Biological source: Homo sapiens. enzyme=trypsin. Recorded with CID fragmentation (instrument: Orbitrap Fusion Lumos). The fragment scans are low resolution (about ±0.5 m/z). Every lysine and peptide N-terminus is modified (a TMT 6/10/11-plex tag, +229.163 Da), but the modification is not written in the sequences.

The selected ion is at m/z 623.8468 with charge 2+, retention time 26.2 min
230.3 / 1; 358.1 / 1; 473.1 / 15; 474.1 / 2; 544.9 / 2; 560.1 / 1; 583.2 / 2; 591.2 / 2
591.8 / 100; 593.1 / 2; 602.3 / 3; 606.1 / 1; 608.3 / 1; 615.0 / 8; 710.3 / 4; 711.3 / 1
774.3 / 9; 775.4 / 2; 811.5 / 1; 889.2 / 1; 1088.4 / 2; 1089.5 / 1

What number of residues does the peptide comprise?
Residues: 7.

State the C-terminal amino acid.
K, that is, lysine.

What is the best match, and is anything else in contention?
QDGPM[Oxidation]PK
Confidence in the match: 98%

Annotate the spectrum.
{"b2 or y2": 473.1, "y3-H2O": 602.3, "prec-H2O++": 615.0, "y5": 774.3, "y5 isotope": 775.4}

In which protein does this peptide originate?
Vesicle-associated membrane protein-associated protein A (VAPA, Q9P0L0), residues 155 to 161.